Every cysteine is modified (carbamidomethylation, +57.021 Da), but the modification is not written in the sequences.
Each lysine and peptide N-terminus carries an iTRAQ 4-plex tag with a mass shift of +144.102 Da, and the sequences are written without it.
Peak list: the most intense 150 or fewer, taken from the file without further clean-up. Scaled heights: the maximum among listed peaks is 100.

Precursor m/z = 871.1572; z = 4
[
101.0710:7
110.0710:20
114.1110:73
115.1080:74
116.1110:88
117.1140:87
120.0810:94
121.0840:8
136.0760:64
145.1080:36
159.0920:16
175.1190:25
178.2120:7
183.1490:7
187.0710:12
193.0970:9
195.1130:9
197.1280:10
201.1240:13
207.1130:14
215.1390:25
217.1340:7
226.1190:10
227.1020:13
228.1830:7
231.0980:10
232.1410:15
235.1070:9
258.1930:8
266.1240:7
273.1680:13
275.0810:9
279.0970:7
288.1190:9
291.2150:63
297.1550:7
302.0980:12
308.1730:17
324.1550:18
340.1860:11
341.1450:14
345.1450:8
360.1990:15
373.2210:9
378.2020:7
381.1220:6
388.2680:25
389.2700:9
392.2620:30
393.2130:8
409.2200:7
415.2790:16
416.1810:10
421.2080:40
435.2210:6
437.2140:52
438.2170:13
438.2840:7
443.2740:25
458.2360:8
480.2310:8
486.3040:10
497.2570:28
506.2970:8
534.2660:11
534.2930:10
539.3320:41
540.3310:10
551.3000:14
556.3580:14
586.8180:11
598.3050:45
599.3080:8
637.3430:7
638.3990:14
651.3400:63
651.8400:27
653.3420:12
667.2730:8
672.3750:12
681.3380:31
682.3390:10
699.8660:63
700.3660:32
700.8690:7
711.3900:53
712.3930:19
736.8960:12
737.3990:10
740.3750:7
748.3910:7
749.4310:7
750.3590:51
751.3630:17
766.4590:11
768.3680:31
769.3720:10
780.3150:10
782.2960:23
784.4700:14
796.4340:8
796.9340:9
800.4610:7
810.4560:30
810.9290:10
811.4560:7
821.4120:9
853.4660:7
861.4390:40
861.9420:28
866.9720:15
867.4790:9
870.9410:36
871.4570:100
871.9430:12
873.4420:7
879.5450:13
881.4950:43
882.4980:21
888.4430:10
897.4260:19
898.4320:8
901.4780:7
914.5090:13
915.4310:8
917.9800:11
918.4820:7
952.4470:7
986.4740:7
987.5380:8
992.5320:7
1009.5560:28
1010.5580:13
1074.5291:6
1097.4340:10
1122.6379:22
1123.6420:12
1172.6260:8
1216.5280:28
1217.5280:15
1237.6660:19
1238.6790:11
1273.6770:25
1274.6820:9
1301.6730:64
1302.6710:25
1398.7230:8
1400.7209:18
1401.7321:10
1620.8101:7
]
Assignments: imm. Q at 101.0710 | imm. H at 110.0710 | reporter at 114.1110 | reporter at 115.1080 | reporter at 116.1110 | reporter at 117.1140 | imm. F at 120.0810 | imm. F+i at 121.0840 | imm. Y at 136.0760 | cleaved tag at 145.1080 | y1 at 175.1190 | internal-AD at 187.0710 | internal-LT-18 at 197.1280 | internal-FS-28 at 207.1130 | internal-LT at 215.1390 | internal-EP at 227.1020 | y2 at 232.1410 | internal-FS at 235.1070 | internal-HQ at 266.1240 | internal-NC at 275.0810 | internal-YD at 279.0970 | internal-ADD at 302.0980 | b1 at 308.1730 | y3 at 360.1990 | internal-CGY at 381.1220 | a2 at 409.2200 | b2 at 437.2140 | b2+i at 438.2170 | y4-17 at 480.2310 | y4 at 497.2570 | b3 at 534.2660 | y5 at 598.3050 | y5+i at 599.3080 | a4 at 653.3420 | b4 at 681.3380 | b4+i at 682.3390 | y6 at 711.3900 | y6+i at 712.3930 | a5 at 740.3750 | b5-18 at 750.3590 | b5-18+i at 751.3630 | b5 at 768.3680 | b5+i at 769.3720 | y7 at 810.4560 | y7+i at 811.4560 | y8 at 881.4950 | y8+i at 882.4980 | b6-18 at 897.4260 | b6-18+i at 898.4320 | b6 at 915.4310 | b7 at 986.4740 | y9-17 at 992.5320 | y9 at 1009.5560 | y9+i at 1010.5580 | y10 at 1122.6379 | y10+i at 1123.6420 | b9 at 1216.5280 | b9+i at 1217.5280 | y11 at 1237.6660 | y11+i at 1238.6790 | y12 at 1400.7209 | y12+i at 1401.7321 | y14 at 1620.8101
Interpretation: YEPFSFADDIGSNNCGYYDLQAVLTHQGR
Est. probability: 0.90
Mods: only the fixed ones; Monoisotopic mass: 3480.5803 Da; Precursor mass error: +5.6 ppm; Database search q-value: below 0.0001; Protein: Ubiquitin carboxyl-terminal hydrolase 14 (Usp14, Q9JMA1); Protein positions: 400-428; Taxon: Mus musculus

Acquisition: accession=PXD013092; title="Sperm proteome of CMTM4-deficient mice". Sample from Mus musculus. Enzyme used for proteolysis: trypsin. Instrument of acquisition: Q Exactive.